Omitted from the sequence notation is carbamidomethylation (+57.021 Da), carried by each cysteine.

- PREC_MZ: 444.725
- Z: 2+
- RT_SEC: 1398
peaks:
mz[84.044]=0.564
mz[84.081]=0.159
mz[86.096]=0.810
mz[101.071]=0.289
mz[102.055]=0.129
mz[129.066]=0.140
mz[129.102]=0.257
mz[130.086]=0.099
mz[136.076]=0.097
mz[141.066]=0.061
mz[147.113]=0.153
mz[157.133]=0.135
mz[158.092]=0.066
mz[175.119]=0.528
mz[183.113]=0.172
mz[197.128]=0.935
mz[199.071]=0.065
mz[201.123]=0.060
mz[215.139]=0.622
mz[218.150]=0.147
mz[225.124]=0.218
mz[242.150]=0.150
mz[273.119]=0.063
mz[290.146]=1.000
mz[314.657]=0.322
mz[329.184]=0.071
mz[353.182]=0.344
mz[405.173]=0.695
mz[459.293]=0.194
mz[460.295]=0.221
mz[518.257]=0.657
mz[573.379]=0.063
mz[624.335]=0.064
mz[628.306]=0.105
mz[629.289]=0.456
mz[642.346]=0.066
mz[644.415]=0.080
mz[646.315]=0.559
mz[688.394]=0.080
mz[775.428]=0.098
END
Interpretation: ELQIDDR
Confidence: almost certain
Runners-up: nothing close
Modified residues: none
Formula: C36H61N11O15
Calculated mass: 887.4349 Da
Bond coverage: 5 of 6
Labelled peaks: y_1 175.119 | y_2 290.146 | y_3 405.173 | y_4 518.257 | y_5 646.315 | y_1-NH3 158.092 | y_2-NH3 273.119 | y_5-H2O 628.306 | y_5-NH3 629.289 | y_5-H2O²⁺ 314.657 | b_2-H2O 225.124 | b_3-H2O 353.182 | a_1 102.055 | a_2 215.139 | int LQ 242.150 | imm. E-H2O 84.044 | imm. L/I 86.096 | imm. Q 101.071

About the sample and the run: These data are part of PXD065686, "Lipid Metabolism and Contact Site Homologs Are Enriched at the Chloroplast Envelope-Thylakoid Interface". The sample was prepared from Lathyrus oleraceus. Proteins were cut into peptides with trypsin. Data acquired on Orbitrap Eclipse.